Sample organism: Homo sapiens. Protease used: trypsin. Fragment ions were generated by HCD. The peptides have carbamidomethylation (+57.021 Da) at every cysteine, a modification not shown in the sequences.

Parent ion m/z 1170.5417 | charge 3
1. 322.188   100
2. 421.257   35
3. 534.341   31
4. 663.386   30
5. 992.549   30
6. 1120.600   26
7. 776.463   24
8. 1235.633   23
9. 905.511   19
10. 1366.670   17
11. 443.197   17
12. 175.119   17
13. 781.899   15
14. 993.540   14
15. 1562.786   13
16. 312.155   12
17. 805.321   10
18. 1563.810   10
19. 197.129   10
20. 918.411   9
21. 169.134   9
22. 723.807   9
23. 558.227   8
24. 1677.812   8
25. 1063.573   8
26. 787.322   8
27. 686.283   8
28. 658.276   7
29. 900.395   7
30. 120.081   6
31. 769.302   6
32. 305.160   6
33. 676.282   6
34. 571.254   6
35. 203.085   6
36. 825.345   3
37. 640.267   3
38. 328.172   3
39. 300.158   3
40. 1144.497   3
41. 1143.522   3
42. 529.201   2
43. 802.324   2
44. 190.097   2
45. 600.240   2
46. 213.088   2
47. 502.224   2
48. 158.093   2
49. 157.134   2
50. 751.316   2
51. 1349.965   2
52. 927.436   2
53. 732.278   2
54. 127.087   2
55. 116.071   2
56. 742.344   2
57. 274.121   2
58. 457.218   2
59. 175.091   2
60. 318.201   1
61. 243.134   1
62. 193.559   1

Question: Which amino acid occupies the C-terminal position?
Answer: Arginine (R).

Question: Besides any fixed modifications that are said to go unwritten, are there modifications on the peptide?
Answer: Nope.

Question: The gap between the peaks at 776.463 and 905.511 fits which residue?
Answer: The gap amounts to 129.048; the matching residue is glutamate (E) at residue mass 129.043.

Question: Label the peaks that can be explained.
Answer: 175.119 [y1 +R] | 322.188 [y2 +F] | 421.257 [y3 +V] | 534.341 [y4 +L] | 663.386 [y5 +E] | 776.463 [y6 +I] | 905.511 [y7 +E] | 992.549 [y8 +S] | 1063.573 [y9 +A] | 1120.600 [y10 +G] | 1235.633 [y11 +D] | 1366.670 [y12 +M] | 1562.786 [y14 +PV] | 781.899 [y14^2] | 1677.812 [y15 +D] | 676.282 [b7] | 805.321 [b8 +E] | 918.411 [b9 +L] | 158.093 [y1-NH3] | 305.160 [y2-NH3] | 658.276 [b7-H2O] | 787.322 [b8-H2O] | 900.395 [b9-H2O] | 169.134 [int. PV-CO] | 175.091 [int. AM-CO] | 197.129 [int. PV] | 203.085 [int. AM] | 213.088 [int. DP] | 243.134 [int. LE] | 274.121 [int. AAM] | 300.158 [int. GLE] | 312.155 [int. DPV] | 328.172 [int. PVM] | 443.197 [int. DPVM] | 571.254 [int. PVMDGA] | 120.081 [immonium F]

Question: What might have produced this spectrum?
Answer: TSDDSGLELDNNNAAMAIDPVMDGASEIELVFR
Certainty: 99%
Could also be: none in contention

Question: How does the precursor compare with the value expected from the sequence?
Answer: Theoretical m/z 1170.5397; mass error +1.7 ppm.

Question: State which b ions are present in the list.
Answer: b7, b8 and b9.

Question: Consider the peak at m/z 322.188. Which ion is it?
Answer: Ion: y2. m/z: 322.188. Corresponds to the last 2 residues (FR), charge 1+.